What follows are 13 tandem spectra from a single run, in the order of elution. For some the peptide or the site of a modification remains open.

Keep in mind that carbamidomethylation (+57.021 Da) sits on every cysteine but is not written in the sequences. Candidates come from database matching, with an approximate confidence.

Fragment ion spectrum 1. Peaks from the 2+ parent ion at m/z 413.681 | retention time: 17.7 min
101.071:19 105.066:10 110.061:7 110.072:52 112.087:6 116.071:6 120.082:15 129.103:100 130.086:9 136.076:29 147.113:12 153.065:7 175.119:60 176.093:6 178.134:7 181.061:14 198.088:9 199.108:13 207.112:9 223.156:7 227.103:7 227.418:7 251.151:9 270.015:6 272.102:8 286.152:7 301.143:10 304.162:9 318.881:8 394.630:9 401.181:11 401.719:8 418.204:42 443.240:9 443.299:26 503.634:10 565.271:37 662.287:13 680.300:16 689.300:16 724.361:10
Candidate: unknown

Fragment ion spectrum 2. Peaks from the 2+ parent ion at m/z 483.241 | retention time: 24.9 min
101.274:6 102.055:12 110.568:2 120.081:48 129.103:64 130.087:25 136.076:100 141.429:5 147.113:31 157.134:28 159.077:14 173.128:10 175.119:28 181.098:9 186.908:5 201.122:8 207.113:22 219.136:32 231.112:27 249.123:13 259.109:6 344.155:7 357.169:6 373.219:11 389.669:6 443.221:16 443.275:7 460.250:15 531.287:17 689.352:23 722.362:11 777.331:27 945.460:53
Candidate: EFSAASPTR
Posterior probability: 95%
Stretches of unproven order: E1-F2, S3-A4, P7-T8
Ions assigned: {"120.081": "imm(F)", "175.119": "y1", "689.352": "y7", "531.287": "y5", "443.221": "y4-NH3", "460.250": "y4", "249.123": "a2", "102.055": "a1", "373.219": "y3", "259.109": "b2-H2O"}

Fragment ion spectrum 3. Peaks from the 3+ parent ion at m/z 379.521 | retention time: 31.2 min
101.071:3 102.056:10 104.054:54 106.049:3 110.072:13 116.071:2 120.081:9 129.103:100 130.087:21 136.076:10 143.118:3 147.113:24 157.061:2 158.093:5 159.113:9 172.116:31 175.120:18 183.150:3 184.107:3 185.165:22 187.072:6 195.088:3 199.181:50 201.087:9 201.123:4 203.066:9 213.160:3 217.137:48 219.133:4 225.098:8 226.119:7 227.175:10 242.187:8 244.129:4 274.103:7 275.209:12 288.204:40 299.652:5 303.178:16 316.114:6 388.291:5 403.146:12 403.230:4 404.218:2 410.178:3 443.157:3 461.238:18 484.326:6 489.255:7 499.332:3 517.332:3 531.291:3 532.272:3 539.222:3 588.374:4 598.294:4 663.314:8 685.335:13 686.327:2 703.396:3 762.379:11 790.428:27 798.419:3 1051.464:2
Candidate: MDKVMEDIR
Posterior probability: 98%
Stretches of unproven order: M1-K3
Ions assigned: {"104.054": "imm(M)", "288.204": "y2", "175.120": "y1", "762.379": "y6", "102.056": "imm(E)", "663.314": "y5", "158.093": "y1-NH3", "403.230": "y3", "532.272": "y4"}
Likely co-fragmented peptide: MLVSDAELKK [z=3] - y1 147.113, y2 275.209, y3 388.291, y4 517.332, y5 588.374, y6 703.396, y7 790.428

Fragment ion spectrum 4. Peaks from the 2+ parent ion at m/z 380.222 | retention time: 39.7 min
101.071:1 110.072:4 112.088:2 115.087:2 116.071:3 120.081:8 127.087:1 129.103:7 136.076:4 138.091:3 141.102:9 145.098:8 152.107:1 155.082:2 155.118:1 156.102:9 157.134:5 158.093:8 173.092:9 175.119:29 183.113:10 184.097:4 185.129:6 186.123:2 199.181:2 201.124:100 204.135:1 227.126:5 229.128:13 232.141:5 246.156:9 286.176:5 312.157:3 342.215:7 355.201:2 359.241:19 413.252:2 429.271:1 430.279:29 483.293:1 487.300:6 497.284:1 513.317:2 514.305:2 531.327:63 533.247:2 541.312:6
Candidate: DLTALAR
Posterior probability: 90%
Stretches of unproven order: D1-L2
Ions assigned: {"201.124": "a2", "531.327": "y5", "430.279": "y4", "175.119": "y1", "359.241": "y3", "229.128": "y2-NH3", "173.092": "internal-TA", "246.156": "y2", "158.093": "y1-NH3", "145.098": "internal-TA-CO", "342.215": "y3-NH3", "185.129": "internal-AL", "286.176": "internal-LTA", "157.134": "internal-AL-CO", "312.157": "b3-H2O", "513.317": "y5-H2O", "112.088": "imm(R-NH3)", "155.082": "internal-TA-H2O", "514.305": "y5-NH3", "413.252": "y4-NH3"}

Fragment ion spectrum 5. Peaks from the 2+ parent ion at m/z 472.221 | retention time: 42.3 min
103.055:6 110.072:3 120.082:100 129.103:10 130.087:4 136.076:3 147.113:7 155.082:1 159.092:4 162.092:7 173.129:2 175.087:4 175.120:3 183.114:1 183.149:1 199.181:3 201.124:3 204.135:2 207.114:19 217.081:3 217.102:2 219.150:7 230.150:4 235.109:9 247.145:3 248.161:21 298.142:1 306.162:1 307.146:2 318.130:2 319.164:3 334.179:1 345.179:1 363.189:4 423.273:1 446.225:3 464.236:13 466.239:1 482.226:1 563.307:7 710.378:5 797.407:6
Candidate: STEKYCR
Posterior probability: 25%
Lower-ranked matches: something unlisted (prob. 75%)
Ions assigned: {"175.120": "y1", "136.076": "imm(Y)", "446.225": "b4", "318.130": "b3"}
Likely co-fragmented peptide: FSFVTDTK [z=2] - y1 147.113, b2 235.109, y2 248.161, y3 363.189, y4 464.236, y5 563.307, y7 797.407

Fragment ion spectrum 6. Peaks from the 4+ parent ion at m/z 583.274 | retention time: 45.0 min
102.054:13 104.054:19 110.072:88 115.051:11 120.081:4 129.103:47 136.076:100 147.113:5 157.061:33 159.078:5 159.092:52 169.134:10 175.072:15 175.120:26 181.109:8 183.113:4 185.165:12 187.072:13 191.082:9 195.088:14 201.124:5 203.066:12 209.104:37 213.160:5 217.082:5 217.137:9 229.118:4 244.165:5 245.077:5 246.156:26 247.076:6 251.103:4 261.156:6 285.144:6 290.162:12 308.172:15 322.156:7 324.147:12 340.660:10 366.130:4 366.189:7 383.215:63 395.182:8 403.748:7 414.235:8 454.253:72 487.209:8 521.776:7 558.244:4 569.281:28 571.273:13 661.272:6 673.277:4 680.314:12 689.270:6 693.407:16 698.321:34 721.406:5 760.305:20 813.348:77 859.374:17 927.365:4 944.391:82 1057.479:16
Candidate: none found

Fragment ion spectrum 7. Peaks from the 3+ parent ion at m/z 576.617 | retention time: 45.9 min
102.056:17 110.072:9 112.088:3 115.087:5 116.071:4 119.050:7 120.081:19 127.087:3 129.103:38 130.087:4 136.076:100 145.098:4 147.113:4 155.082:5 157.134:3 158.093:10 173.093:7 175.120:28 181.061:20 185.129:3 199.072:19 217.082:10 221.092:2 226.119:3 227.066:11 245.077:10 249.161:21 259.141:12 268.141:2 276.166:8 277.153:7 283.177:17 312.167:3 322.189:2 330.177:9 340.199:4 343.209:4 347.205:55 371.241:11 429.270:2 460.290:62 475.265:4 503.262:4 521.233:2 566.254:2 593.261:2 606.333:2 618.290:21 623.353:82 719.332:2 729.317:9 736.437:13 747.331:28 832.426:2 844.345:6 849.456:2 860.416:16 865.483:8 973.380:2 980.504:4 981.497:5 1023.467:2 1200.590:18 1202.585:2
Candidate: no peptide assigned
Several fragments fit a peptide of similar m/z: EDPGKGYDELYIATR [z=3] - y1 175.120, b2 245.077, y2 276.166, y3 347.205, y4 460.290, y5 623.353, y6 736.437, b7 747.331, y7 865.483, y8 980.504, y10 1200.590

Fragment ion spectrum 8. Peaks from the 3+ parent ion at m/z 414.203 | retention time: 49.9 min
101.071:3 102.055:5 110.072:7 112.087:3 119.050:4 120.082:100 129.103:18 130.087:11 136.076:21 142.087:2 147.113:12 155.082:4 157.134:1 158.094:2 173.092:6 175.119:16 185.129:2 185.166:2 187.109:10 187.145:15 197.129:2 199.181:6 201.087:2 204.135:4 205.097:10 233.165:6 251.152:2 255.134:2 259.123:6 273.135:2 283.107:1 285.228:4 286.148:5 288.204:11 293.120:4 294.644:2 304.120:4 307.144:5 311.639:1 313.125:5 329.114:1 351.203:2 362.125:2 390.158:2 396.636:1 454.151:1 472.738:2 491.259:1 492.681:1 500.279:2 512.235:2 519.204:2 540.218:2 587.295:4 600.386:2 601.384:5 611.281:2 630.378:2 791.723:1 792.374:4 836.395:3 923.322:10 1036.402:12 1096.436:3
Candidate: no confident match

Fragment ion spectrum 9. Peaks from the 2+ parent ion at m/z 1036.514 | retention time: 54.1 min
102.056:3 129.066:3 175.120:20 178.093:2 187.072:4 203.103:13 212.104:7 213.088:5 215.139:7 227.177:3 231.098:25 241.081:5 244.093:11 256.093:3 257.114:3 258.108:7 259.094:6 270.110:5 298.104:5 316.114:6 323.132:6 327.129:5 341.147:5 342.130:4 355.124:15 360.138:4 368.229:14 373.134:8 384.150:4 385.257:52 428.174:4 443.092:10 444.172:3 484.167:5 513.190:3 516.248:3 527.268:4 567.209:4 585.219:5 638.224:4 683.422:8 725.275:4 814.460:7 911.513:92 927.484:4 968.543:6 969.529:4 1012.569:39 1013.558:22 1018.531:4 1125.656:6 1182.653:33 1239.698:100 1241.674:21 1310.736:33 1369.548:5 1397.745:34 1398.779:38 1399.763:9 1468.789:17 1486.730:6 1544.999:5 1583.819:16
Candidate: no reliable match
Several fragments fit a peptide of similar m/z: TEEGADASAGGITPMGQIPIR [z=2] - y1 175.120, b2 231.098, b3 360.138, y3 385.257, y6 683.422, y7 814.460, y8 911.513, y15 1468.789, y16 1583.819

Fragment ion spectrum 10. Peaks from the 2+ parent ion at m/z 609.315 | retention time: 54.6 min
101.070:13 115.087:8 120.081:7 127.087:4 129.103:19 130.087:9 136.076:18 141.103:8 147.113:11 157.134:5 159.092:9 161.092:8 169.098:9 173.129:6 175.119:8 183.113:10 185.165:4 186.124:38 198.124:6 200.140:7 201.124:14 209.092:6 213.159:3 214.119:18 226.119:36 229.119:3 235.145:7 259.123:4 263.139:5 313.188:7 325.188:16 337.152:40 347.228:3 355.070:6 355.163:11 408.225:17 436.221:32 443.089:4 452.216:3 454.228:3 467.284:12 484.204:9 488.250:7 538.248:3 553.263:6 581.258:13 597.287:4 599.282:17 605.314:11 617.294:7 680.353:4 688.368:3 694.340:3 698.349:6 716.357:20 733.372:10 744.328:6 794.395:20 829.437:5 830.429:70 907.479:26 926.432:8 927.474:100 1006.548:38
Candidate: KGENEWISLAA
Posterior probability: 30%
Lower-ranked matches: something unlisted (prob. 70%)
Ions assigned: {"186.124": "b2", "169.098": "b2-NH3", "159.092": "imm(W)", "161.092": "y2", "926.432": "b8-H2O", "744.328": "b6"}

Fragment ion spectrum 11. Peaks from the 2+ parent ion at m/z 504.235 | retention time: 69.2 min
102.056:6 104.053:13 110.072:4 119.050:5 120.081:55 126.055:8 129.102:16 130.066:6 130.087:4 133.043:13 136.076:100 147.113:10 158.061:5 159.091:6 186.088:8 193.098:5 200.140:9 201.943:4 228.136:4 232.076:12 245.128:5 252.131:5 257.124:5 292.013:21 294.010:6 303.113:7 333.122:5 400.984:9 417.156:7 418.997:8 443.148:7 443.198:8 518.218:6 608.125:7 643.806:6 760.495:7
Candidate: not identified

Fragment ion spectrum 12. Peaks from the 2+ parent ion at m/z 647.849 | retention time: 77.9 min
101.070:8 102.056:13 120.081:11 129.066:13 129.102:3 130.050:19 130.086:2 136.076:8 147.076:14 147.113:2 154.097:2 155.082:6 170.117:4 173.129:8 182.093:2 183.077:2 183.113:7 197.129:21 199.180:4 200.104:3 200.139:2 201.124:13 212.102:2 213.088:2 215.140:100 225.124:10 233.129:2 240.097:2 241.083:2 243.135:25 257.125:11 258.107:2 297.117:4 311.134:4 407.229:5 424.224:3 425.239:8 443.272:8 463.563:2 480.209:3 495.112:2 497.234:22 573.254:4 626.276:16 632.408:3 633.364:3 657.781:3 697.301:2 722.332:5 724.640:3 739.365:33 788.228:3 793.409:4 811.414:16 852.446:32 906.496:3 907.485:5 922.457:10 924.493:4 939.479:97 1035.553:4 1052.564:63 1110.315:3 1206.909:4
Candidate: none found

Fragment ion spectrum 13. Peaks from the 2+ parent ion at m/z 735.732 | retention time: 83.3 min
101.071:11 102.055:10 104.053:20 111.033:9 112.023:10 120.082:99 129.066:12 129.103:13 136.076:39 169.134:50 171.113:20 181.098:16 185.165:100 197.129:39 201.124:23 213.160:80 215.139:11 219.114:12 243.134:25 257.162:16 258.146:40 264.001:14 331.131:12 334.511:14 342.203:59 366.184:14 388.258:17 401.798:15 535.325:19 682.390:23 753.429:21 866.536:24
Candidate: not identified
Several fragments fit a peptide of similar m/z: VLELPVPTMGGEDIAFFLQK [z=3] - b2 213.160, b3 342.203, y3 388.258, y4 535.325, y5 682.390, y6 753.429

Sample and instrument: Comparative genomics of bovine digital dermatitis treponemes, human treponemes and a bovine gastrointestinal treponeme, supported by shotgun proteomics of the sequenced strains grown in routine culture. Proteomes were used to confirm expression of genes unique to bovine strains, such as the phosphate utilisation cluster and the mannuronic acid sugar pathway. Experimental condition: material: cell pellet. Enzymatic digestion was performed using trypsin. Acquisition was done on Q Exactive.